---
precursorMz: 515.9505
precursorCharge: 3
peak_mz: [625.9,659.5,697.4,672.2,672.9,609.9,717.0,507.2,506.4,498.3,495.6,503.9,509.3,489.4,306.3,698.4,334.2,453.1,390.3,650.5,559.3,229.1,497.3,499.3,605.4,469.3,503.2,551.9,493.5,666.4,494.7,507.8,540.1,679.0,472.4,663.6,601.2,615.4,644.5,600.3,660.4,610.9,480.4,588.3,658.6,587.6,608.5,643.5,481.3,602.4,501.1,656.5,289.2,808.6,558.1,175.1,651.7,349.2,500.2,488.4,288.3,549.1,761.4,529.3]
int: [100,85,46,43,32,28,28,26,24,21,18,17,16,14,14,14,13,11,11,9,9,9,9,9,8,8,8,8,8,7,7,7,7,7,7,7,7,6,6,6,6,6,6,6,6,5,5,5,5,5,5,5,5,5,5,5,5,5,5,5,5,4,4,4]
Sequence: LDVTKEEEIVGVSK
Est. probability: 0.99
Other candidates: none
Mods: none
Formula: C67H116N16O25
Precursor mass error: -0.1 ppm
Share of listed intensity explained: 25%
Cleavages seen: 7 of 13
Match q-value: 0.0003
Observed mass: 1544.830 Da
Residues the ladder does not order: E6-I9, G11-K14
Labelled peaks:
mz,ion
659.5,y12^2
609.9,y11^2
717.0,y13^2
495.6,y9^2
489.4,y5
390.3,y4
650.5,y12-18^2
559.3,y10^2
229.1,b2

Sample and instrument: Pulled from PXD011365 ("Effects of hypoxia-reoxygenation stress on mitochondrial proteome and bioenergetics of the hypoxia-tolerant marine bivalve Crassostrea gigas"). The sample material stems from Magallana gigas. The peptides come from proteins digested with trypsin. The fragment scans are low resolution (about ±0.5 m/z).